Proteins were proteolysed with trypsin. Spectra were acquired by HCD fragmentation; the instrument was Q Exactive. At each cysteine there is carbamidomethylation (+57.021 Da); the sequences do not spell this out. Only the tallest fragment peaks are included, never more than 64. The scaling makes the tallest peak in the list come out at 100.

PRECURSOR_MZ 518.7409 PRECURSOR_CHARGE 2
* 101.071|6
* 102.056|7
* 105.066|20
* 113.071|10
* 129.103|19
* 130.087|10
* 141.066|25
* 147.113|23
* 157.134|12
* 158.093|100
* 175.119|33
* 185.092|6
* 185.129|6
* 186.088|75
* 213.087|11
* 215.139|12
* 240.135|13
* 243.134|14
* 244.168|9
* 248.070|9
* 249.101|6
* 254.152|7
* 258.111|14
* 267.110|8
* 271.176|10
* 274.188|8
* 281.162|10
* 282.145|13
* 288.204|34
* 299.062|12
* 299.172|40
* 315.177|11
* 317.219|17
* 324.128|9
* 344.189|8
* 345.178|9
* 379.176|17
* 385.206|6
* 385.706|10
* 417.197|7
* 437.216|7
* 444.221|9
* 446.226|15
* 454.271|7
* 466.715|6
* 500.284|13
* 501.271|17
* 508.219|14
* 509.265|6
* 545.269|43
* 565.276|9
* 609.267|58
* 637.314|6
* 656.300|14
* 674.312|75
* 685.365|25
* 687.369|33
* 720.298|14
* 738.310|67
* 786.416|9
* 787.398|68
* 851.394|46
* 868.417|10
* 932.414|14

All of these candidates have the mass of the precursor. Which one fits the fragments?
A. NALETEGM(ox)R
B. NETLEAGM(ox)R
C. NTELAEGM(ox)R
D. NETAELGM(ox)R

Option: A; peptide: NALETEGM(ox)R. Matching b and y ions: 8 for A, 2 for B, 3 for C and 2 for D.

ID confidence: 0.99
What each peak is: y(1) (175.119) | y(3) (379.176) | y(4) (508.219) | y(5) (609.267) | y(6) (738.310) | y(7) (851.394) | b(2) (186.088) | b(3) (299.172) | y(3)-CH4SO (315.177) | y(4)-CH4SO (444.221) | y(5)-CH4SO (545.269) | y(6)-CH4SO (674.312) | y(6)-H2O (720.298) | y(7)-CH4SO (787.398) | y(7)-H2O++ (417.197) | b(3)-H2O (281.162) | b(3)-NH3 (282.145) | a(2) (158.093) | a(3) (271.176) | immonium E (102.056)